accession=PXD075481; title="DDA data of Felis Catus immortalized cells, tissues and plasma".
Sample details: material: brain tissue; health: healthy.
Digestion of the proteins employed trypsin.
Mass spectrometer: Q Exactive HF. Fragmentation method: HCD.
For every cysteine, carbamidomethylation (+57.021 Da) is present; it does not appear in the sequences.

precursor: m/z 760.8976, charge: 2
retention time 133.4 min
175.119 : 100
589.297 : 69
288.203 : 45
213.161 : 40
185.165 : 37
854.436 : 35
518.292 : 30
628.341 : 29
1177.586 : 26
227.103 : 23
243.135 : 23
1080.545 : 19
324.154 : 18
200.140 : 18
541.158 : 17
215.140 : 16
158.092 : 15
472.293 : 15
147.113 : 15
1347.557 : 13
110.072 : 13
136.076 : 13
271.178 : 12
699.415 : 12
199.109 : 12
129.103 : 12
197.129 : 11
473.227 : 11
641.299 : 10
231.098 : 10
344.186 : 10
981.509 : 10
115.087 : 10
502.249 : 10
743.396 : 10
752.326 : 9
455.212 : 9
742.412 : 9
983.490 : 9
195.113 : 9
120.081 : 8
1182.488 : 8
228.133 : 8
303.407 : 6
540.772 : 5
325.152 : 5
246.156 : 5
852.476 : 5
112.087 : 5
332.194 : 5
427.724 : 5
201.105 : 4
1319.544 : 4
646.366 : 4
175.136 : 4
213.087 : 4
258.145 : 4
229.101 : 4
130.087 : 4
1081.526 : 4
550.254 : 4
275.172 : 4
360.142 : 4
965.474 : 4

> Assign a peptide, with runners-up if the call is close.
{"VIMPPEPEPAGAGQK": "confident"}

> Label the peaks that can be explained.
147.11 [y1], 275.17 [y2], 332.19 [y3], 628.34 [y7], 854.44 [y9], 427.72 [y9++], 983.49 [y10], 1080.55 [y11], 540.77 [y11++], 1177.59 [y12], 589.30 [y12++], 213.16 [b2], 129.10 [y1-H2O], 130.09 [y1-NH3], 258.15 [y2-NH3], 965.47 [y10-H2O], 185.17 [a2], 324.15 [internal PPE], 550.25 [internal PPEPE]

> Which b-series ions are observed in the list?
b2.

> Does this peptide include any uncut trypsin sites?
None were missed.